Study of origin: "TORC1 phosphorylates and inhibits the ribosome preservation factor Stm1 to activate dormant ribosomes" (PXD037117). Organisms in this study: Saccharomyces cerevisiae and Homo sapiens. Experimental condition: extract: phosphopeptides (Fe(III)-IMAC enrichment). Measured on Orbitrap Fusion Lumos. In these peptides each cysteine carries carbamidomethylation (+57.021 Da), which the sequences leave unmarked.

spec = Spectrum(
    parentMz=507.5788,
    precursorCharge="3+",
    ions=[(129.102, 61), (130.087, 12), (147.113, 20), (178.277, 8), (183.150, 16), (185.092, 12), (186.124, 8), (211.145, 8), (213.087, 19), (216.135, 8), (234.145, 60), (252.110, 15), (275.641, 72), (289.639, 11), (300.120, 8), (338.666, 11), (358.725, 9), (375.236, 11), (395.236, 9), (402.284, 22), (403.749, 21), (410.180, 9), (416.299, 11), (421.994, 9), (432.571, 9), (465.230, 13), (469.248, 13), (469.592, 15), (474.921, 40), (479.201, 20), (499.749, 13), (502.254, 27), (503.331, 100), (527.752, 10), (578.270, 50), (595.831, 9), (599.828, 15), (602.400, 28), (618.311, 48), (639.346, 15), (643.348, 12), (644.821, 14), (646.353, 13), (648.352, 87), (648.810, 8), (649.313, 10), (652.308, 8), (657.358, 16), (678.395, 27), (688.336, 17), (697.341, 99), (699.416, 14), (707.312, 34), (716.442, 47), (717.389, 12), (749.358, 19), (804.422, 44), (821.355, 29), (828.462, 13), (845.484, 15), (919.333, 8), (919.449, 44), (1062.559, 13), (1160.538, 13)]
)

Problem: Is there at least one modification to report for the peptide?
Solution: Yes (phosphorylation on S5).

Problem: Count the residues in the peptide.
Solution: It contains 13 residues.

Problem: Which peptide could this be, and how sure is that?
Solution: HNSAS[Phospho]VENVSLRK
Certainty: probable, 90%
Next best: HNS[Phospho]ASVENVSLRK (outside chance, 10%)
These differ only in where the modification sits.

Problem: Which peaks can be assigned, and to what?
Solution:
* 147.113 = y1
* 416.299 = y3
* 503.331 = y4
* 602.400 = y5
* 716.442 = y6
* 358.725 = y6^2+
* 845.484 = y7
* 252.110 = b2
* 410.180 = b4
* 919.333 = b8
* 129.102 = y1-H2O
* 130.087 = y1-NH3
* 699.416 = y6-NH3
* 828.462 = y7-NH3
* 643.348 = y12-H3PO4^2+
* 479.201 = b5-H3PO4
* 578.270 = b6-H3PO4
* 289.639 = b6-H3PO4^2+
* 707.312 = b7-H3PO4
* 821.355 = b8-H3PO4
* 474.921 = prec-H3PO4^3+

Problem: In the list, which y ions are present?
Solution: y1, y3, y4, y5, y6 and y7.